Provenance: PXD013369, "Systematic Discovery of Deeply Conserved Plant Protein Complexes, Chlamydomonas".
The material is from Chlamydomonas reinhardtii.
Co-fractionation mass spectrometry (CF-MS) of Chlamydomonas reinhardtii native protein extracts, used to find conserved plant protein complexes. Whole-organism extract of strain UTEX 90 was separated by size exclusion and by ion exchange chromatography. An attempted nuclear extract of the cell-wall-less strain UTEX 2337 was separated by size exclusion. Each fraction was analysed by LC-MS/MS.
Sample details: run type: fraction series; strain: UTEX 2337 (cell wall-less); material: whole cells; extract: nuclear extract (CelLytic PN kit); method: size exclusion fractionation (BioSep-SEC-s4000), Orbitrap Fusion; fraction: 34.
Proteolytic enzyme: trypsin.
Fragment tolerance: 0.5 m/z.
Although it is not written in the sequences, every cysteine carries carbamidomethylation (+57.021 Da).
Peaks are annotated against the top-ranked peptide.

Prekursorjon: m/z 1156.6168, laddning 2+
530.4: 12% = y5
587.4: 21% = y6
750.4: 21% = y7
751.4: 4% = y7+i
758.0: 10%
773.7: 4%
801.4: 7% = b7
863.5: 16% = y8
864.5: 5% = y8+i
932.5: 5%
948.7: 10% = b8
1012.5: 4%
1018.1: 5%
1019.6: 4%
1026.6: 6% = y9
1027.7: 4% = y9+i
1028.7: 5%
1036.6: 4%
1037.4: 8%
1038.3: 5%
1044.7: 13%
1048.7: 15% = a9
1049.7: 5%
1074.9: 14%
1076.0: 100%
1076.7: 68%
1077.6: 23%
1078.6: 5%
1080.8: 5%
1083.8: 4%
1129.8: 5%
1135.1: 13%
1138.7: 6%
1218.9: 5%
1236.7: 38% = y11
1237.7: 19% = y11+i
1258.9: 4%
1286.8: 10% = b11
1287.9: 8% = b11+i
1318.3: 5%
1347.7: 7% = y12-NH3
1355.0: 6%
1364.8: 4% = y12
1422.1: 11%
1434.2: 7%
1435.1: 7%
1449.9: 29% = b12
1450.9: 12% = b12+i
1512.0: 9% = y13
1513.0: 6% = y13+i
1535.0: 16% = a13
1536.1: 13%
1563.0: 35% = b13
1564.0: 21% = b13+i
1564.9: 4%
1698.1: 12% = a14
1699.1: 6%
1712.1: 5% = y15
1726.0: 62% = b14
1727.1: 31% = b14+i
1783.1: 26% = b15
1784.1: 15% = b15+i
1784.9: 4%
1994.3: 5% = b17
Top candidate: ARLPYTVFQPLYIYGPNTAK
ID confidence: 99%
Modified residues: none; Molecular formula: C111H166N26O28; Monoisotopic mass: 2311.2365 Da; Mass error: -7.5 ppm; Bonds covered: 10 of 19; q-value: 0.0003